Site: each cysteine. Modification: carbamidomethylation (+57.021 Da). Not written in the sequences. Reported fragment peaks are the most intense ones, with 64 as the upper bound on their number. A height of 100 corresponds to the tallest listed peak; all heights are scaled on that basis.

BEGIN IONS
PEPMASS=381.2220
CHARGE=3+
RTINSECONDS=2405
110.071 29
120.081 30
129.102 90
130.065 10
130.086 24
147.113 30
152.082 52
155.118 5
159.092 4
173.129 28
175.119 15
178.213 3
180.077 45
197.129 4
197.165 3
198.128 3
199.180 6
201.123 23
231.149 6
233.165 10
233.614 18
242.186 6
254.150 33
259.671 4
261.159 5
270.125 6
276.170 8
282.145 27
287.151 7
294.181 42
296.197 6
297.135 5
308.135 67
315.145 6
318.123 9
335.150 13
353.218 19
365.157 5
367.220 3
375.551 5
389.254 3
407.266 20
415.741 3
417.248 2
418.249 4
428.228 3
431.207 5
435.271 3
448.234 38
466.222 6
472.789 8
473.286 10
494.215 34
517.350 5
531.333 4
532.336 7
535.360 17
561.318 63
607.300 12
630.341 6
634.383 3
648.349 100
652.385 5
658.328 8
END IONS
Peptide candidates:
* (ac)-HQWIKIFK (high, 85%)
Monoisotopic mass: 1140.6444 Da | Precursor mass error: -0.2 ppm | Explained intensity: 53% | Backbone bonds with an ion: 7 of 7 | Observed mass: 1140.644 Da | Order not shown by the fragments: none
Fragment annotation:
H immonium 110.071
F immonium 120.081
y(1)-H2O 129.102
y(1)-NH3 130.086
y(1) 147.113
a(1) 152.082
W immonium 159.092
b(1) 180.077
int(IF-CO) 233.165
int(IK) 242.186
y(4)-NH3++ 259.671
int(IF) 261.159
y(2)-H2O 276.170
int(QW-CO) 287.151
y(2) 294.181
b(2) 308.135
int(QW) 315.145
p-NH3+++ 375.551
y(3)-H2O 389.254
y(3) 407.266
b(6)-H2O++ 415.741
int(QWI) 428.228
a(3) 466.222
y(7)-NH3++ 473.286
b(3) 494.215
y(4)-H2O 517.350
y(4) 535.360
b(4) 607.300

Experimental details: Sample conditions: run type: standard; material: synthetic tryptic peptide pool. Mass spectrometer: Orbitrap Fusion ETD. Fragmentation method: HCD. The sample consists of synthetic peptides.